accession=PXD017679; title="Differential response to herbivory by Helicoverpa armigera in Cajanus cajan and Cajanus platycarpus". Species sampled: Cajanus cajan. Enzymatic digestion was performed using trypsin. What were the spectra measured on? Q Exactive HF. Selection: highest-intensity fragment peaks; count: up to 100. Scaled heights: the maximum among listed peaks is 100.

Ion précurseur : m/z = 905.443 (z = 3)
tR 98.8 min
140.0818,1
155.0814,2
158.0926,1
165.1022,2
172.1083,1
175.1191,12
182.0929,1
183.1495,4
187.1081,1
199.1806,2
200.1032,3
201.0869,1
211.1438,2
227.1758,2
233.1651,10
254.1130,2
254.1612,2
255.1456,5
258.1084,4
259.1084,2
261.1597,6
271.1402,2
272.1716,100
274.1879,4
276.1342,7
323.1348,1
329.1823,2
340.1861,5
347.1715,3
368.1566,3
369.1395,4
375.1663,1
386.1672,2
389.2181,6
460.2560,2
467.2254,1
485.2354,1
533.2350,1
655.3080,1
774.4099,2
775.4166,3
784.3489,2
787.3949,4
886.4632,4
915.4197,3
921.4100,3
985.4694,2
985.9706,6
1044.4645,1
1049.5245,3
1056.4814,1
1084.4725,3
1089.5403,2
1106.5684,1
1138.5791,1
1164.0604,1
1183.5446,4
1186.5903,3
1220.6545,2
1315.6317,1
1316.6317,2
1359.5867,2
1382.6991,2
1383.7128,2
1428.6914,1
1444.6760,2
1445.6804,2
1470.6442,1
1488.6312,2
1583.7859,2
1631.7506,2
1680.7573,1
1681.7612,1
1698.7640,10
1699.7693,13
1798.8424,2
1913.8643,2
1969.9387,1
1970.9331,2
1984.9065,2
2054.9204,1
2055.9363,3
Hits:
1. IFQAADVPIEWEEHYVGTEIDPR 0.99
Modified residues: none
Calculated monoisotopic mass: 2713.3024 Da
Bond coverage: 12 of 22
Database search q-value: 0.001
Protein match: Isopropylmalate dehydrogenase-like domain-containing protein (KK1_013309, A0A151TIX6)
Species: Cajanus cajan
Neutral mass: 2713.307 Da
Specificity: one end was not made by the enzyme
Labelled peaks: y2+ 272.1716, y1+ 175.1191, a2+ 233.1651, int FQ 276.1342, b2+ 261.1597, b3+ 389.2181, y2-NH3+ 255.1456, int PIE 340.1861, int AAD 258.1084, y7+ 787.3949, int PI-CO 183.1495, y8+ 886.4632, int FQA 347.1715, y9+ 1049.5245, y10+ 1186.5903, int QA 200.1032, y16++ 985.4694, y12+ iso1 1445.6804, int PI 211.1438, int PIEWEE 784.3489, y11+ iso1 1316.6317, y16+ iso1 1970.9331, b4+ 460.2560, int QAAD 386.1672, y2-H2O+ 254.1612, y12+ 1444.6760, int QAA 271.1402, y11+ 1315.6317, y1-NH3+ 158.0926, y16+ 1969.9387, int QA-CO 172.1083, int PIEWE 655.3080